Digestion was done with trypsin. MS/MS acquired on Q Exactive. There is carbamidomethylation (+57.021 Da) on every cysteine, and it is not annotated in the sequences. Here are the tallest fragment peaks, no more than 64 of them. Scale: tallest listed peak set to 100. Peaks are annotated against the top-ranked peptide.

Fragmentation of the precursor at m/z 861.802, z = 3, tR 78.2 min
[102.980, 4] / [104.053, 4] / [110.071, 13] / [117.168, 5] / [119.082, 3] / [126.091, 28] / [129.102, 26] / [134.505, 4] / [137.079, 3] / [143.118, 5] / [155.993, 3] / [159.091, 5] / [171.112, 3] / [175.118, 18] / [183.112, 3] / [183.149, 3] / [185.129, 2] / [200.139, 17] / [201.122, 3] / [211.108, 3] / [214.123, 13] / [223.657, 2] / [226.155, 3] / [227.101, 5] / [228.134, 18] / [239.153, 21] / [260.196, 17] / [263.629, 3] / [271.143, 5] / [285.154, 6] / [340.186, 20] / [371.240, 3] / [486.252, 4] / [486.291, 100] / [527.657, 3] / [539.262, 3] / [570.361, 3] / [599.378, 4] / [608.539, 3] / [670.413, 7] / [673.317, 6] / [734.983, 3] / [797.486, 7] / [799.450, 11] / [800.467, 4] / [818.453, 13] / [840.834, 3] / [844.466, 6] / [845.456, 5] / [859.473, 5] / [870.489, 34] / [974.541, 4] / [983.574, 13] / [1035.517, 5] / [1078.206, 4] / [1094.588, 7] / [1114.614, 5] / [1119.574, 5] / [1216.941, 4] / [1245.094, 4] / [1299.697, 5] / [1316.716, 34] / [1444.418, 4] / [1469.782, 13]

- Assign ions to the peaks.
  y(2) +LK at 260.196, y(4) +PE at 486.291, y(5) +I at 599.378, y(6) +A at 670.413, y(7) +E at 799.450, y(8) +A at 870.489, y(9) +I at 983.574, y(10) +M at 1114.614, b(2) +NL at 228.134, b(3) +G at 285.154, b(8) at 797.486, b(12) at 1299.697, b(13) +K[Acetyl] at 1469.782, y(1)-H2O at 129.102, b(2)-NH3 at 211.108, a(2) at 200.139, int(LG) at 171.112, int(IA) at 185.129, int(PE) at 227.101, int(IPE) at 340.186, int(PFEEK[Acetyl]) at 673.317, Imm-M at 104.053, Imm-K(ac)-NH3 at 126.091, Imm-K(ac) at 143.118

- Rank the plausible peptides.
  NLGIGKITPFEEK[Acetyl]MIAEAIPELK
Probability correct: 99%

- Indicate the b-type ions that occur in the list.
  b2, b3, b8, b12 and b13.

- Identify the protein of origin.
  Malate dehydrogenase, mitochondrial (Mdh2, P08249), residues 302 to 324.

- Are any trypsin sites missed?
  n = 1; after K6.

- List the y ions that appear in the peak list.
  y2, y4, y5, y6, y7, y8, y9 and y10.